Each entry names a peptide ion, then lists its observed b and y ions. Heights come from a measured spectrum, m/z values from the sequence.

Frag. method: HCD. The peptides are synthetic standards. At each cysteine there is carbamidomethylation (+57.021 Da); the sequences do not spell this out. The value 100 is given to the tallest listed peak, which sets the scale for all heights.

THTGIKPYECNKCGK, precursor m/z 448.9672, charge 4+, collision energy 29
-----
147.113: 6% [y1]
204.134: 6% [y2]
239.114: 43% [b2]
340.162: 7% [b3]
364.165: 13% [y3]
368.211: 1% [b7^2]
383.670: 5% [y6^2]
385.836: 38% [y9^3]
397.183: 14% [b4]
428.534: 5% [y10^3]
448.192: 2% [y7^2]
466.229: 1% [y11^3]
485.236: 5% [y12^3]
492.260: 17% [y4]
510.267: 21% [b5]
514.264: 2% [b9^2]
518.918: 43% [y13^3]
529.723: 23% [y8^2]
530.578: 1% [b13^3]
549.585: 6% [b14^3]
564.605: 7% [y14^3]
578.250: 100% [y9^2]
606.303: 5% [y5]
638.362: 3% [b6]
642.297: 10% [y10^2]
698.839: 2% [y11^2]
727.350: 3% [y12^2]
766.333: 7% [y6]
777.874: 2% [y13^2]
895.376: 9% [y7]
1058.439: 5% [y8]
1155.492: 2% [y9]
-----

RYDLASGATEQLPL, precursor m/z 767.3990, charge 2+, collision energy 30
-----
229.155: 100% [y2]
342.239: 4% [y3]
468.233: 2% [b9^2]
532.754: 2% [b10^2]
548.283: 1% [b4]
596.783: 3% [b11^2]
619.320: 3% [b5]
653.325: 3% [b12^2]
706.352: 2% [b6]
763.373: 2% [b7]
834.410: 8% [b8]
935.458: 5% [b9]
1064.501: 7% [b10]
1192.559: 17% [b11]
1305.643: 27% [b12]
-----

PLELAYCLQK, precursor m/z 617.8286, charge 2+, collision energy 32
-----
147.113: 20% [y1]
211.144: 100% [b2]
275.171: 18% [y2]
340.187: 87% [b3]
388.255: 20% [y3]
453.271: 20% [b4]
524.308: 12% [b5]
548.286: 37% [y4]
687.371: 6% [b6]
711.349: 47% [y5]
782.387: 67% [y6]
847.402: 4% [b7]
895.471: 59% [y7]
1024.513: 92% [y8]
1088.544: 1% [b9]
1137.597: 35% [y9]
-----

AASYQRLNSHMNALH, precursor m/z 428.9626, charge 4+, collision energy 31
-----
143.081: 18% [b2]
156.077: 100% [y1]
230.114: 1% [b3]
269.161: 7% [y2]
340.198: 3% [y3]
361.674: 7% [y6^2]
398.205: 1% [y10^3]
405.190: 3% [y7^2]
440.891: 4% [y11^3]
454.241: 10% [y4]
462.211: 1% [y8^2]
495.246: 12% [y12^3]
496.251: 1% [b9^2]
524.256: 53% [y13^3]
547.935: 18% [y14^3]
585.281: 15% [y5]
596.804: 2% [y10^2]
660.833: 7% [y11^2]
687.323: 9% [b12^2]
722.340: 3% [y6]
742.365: 3% [y12^2]
785.881: 2% [y13^2]
-----

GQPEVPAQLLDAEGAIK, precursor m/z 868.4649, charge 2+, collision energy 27
-----
147.113: 1% [y1]
186.087: 10% [b2]
388.255: 2% [y4]
412.183: 8% [b4]
511.251: 21% [b5]
517.298: 1% [y5]
588.335: 4% [y6]
613.343: 11% [y12^2]
662.877: 8% [y13^2]
703.362: 4% [y7]
775.925: 61% [y15^2]
816.446: 5% [y8]
929.530: 4% [y9]
1057.589: 3% [y10]
1128.626: 3% [y11]
1225.679: 100% [y12]
1324.747: 7% [y13]
1453.790: 2% [y14]
1550.842: 10% [y15]
-----

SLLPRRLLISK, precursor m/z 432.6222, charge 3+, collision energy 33
-----
147.113: 98% [y1]
201.123: 59% [b2]
234.145: 39% [y2]
314.207: 6% [b3]
347.229: 6% [y3]
362.235: 27% [b6^2]
411.260: 2% [b4]
418.777: 29% [b7^2]
460.313: 4% [y4]
475.319: 100% [b8^2]
491.830: 31% [y8^2]
531.861: 73% [b9^2]
548.372: 78% [y9^2]
567.361: 10% [b5]
575.377: 88% [b10^2]
604.914: 24% [y10^2]
723.462: 4% [b6]
836.547: 8% [b7]
949.631: 10% [b8]
-----

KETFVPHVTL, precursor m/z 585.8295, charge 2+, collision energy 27
-----
132.102: 2% [y1]
233.150: 27% [y2]
258.145: 7% [b2]
332.218: 5% [y3]
351.695: 2% [b6^2]
359.193: 4% [b3]
420.224: 100% [b7^2]
469.277: 5% [y4]
469.758: 67% [b8^2]
506.261: 11% [b4]
520.282: 71% [b9^2]
566.330: 71% [y5]
605.329: 44% [b5]
665.398: 9% [y6]
702.382: 12% [b6]
812.466: 6% [y7]
839.441: 36% [b7]
913.514: 23% [y8]
938.509: 26% [b8]
1042.557: 23% [y9]
-----

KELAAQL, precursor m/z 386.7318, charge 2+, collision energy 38
-----
132.102: 100% [y1]
258.145: 41% [b2]
260.160: 2% [y2]
371.229: 33% [b3]
442.266: 95% [b4]
513.303: 47% [b5]
641.362: 4% [b6]
-----

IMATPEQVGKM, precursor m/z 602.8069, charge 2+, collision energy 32
-----
150.058: 2% [y1]
245.132: 59% [b2]
278.153: 6% [y2]
316.169: 21% [b3]
335.175: 12% [y3]
394.702: 13% [y7^2]
417.217: 7% [b4]
434.243: 13% [y4]
445.226: 9% [y8^2]
562.302: 13% [y5]
691.344: 5% [y6]
788.397: 100% [y7]
889.445: 28% [y8]
960.482: 71% [y9]
1091.522: 20% [y10]
-----

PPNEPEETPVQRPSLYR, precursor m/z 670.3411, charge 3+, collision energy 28
-----
175.119: 7% [y1]
195.113: 2% [b2]
309.156: 4% [b3]
438.198: 25% [b4]
558.320: 8% [y9^2]
608.844: 23% [y10^2]
635.351: 9% [y5]
673.365: 7% [y11^2]
687.836: 6% [b12^2]
737.886: 5% [y12^2]
786.412: 100% [y13^2]
793.336: 7% [b7]
836.420: 2% [b15^2]
850.934: 18% [y14^2]
894.384: 5% [b8]
907.955: 26% [y15^2]
917.952: 8% [b16^2]
956.482: 35% [y16^2]
-----